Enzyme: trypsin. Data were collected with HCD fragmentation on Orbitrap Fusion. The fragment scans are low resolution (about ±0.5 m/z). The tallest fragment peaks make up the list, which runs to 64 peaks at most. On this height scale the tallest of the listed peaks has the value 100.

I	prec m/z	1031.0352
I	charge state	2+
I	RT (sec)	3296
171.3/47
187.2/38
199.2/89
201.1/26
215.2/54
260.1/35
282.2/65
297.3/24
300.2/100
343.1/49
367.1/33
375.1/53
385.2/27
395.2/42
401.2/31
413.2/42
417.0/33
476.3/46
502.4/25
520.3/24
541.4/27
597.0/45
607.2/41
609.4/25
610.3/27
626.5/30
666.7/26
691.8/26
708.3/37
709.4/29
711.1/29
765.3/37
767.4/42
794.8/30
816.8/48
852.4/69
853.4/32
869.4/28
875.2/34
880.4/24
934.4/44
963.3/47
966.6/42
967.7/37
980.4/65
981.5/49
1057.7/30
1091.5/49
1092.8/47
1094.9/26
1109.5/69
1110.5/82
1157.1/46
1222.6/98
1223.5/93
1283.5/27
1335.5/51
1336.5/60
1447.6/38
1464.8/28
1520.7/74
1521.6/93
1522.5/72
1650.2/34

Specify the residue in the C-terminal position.
Lysine, i.e. K.

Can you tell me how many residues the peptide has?
Length: 21 residues.

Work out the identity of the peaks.
a2 = 171.3 | b2 = 199.2 | b3-18 = 282.2 | b3 = 300.2 | y5 = 375.1 | a4 = 385.2 | b4-18 = 395.2 | b4 = 413.2 | y6 = 476.3 | b5 = 541.4 | y7 = 607.2 | y8 = 708.3 | y9 = 765.3 | y10 = 852.4 | y10 isotope = 853.4 | y11 = 980.4 | y11 isotope = 981.5 | y12 = 1109.5 | y13 = 1222.6 | y13 isotope = 1223.5 | y14 = 1335.5 | y16 = 1520.7

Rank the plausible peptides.
VVTLQGQIIEQSGTMTGGGGK
Confidence in the match: almost certain

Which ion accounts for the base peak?
Peak at m/z 300.2, assigned b3: the first 3 residues (VVT), charge 1+.